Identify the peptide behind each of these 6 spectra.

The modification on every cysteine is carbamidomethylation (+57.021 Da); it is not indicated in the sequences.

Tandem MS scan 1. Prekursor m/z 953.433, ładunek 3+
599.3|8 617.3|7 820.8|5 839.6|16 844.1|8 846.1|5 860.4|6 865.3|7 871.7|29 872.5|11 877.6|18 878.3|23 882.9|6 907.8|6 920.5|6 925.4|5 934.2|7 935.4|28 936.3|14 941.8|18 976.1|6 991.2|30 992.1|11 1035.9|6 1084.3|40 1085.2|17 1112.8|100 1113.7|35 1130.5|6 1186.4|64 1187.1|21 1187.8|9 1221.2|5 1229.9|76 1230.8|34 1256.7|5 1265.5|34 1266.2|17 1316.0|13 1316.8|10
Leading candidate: DLTASFGWNTYDAFMQHDVQELNR
Certainty: 90%
Not ruled out: none
Elemental formula: C126H180N34O41S; Calculated monoisotopic mass: 2857.2766 Da; Bonds covered: 8 of 23
Matched peaks:
860.4	b8-18
877.6	y22^3+
878.3	b8
934.2	y15^2+
991.2	y16^2+
1084.3	y17^2+
1112.8	y18^2+
1186.4	y19^2+
1229.9	y20^2+
1265.5	y21^2+
1316.0	y22^2+

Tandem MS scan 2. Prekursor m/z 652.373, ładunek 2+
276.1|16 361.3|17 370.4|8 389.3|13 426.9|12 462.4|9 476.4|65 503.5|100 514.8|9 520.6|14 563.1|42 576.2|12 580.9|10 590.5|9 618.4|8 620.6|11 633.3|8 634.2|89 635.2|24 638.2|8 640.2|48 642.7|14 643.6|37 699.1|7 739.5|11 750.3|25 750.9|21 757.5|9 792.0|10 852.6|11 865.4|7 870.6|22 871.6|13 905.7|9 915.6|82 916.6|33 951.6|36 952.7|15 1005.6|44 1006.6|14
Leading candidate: FGALPSLTVVGSR
Certainty: 90%
Not ruled out: none
Elemental formula: C59H98N16O17; Calculated monoisotopic mass: 1302.7296 Da; Bonds covered: 3 of 12
Matched peaks:
276.1	b3
361.3	a4
389.3	b4
514.8	y10^2+
618.4	y6
643.6	precursor-18^2+
915.6	y9
916.6	y9 isotope

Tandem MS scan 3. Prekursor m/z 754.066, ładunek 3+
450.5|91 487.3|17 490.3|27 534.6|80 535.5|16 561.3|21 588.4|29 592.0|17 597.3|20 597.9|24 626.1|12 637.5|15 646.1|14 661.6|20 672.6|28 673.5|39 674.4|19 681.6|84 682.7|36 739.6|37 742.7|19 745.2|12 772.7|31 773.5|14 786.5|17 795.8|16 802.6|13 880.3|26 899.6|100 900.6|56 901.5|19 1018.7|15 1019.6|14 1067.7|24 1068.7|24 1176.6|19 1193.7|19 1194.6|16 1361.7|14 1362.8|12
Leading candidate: QGLVHVSELDDPAPTDVAAVVK
Certainty: 90%
Not ruled out: none
Elemental formula: C99H162N26O34; Calculated monoisotopic mass: 2259.1747 Da; Bonds covered: 6 of 21
Matched peaks:
450.5	y9^2+
487.3	y5
534.6	y11^2+
588.4	b11-18^2+
592.0	y12^2+
597.3	b11^2+
646.1	b12^2+
672.6	b13-18^2+
681.6	b13^2+
802.6	y8
899.6	y9
900.6	y9 isotope
1067.7	y11
1193.7	b11
1194.6	b11 isotope
1361.7	b13
1362.8	b13 isotope

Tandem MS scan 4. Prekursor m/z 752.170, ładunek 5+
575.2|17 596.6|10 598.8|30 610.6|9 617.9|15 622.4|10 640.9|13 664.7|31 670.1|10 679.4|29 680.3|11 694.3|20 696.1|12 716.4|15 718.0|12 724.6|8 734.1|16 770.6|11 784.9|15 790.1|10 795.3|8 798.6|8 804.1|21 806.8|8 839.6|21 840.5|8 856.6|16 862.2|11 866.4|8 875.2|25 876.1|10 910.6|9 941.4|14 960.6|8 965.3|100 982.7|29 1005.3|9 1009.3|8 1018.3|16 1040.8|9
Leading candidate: KPQDNGSASEKPVQQQAGSAAAESAKPTGAWGSGPSFK
Certainty: 90%
Not ruled out: none
Elemental formula: C160H250N48O57; Calculated monoisotopic mass: 3755.8139 Da; Bonds covered: 9 of 37
Matched peaks:
622.4	y6
670.1	b13^2+
679.4	y7
680.3	y7 isotope
734.1	b14^2+
862.2	b16^2+
910.6	y19^2+
965.3	b30^3+
982.7	y21^2+
1018.3	y22^2+
1040.8	b21^2+

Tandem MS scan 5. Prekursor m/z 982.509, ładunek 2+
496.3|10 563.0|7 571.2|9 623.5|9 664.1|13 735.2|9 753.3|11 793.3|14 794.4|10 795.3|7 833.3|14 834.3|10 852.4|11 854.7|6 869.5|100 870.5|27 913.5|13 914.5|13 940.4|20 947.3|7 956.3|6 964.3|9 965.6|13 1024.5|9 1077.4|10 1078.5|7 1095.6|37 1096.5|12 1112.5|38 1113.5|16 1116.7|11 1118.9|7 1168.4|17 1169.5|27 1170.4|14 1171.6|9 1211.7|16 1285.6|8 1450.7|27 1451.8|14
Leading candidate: EQQQPAAVTAAPPSTTPAAK
Certainty: 90%
Not ruled out: none
Elemental formula: C84H138N24O30; Calculated monoisotopic mass: 1963.0011 Da; Bonds covered: 5 of 19
Matched peaks:
496.3	b4-18
735.2	b7-18
753.3	b7
852.4	b8
869.5	y9
870.5	y9 isotope
940.4	y10
1024.5	b10
1077.4	b11-18
1095.6	b11
1096.5	b11 isotope
1112.5	y12
1113.5	y12 isotope
1211.7	y13
1450.7	y16
1451.8	y16 isotope

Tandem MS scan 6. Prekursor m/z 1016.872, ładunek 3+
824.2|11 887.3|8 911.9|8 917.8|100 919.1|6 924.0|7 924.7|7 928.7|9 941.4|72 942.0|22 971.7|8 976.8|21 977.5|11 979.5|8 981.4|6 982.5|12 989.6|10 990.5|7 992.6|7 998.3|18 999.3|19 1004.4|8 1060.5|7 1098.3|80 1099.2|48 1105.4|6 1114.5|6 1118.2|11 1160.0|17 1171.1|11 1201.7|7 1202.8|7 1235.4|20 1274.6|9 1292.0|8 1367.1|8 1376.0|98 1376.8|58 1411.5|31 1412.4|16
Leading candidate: NIAPAINELEHGIVYNVDDLKEVVAANK
Certainty: 90%
Not ruled out: none
Elemental formula: C135H218N36O44; Calculated monoisotopic mass: 3047.5928 Da; Bonds covered: 10 of 27
Matched peaks:
917.8	y25^3+
924.0	y17^2+
941.4	y26^3+
971.7	y9
992.6	y18^2+
1160.0	b21^2+
1201.7	y11
1235.4	y22^2+
1274.6	b23^2+
1292.0	y23^2+
1376.0	y25^2+
1411.5	y26^2+

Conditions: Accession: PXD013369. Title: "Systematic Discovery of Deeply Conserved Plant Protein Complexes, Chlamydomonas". The origin of the sample is Chlamydomonas reinhardtii. The proteins had been digested by trypsin. MS2 resolution: low (0.5 m/z tolerance).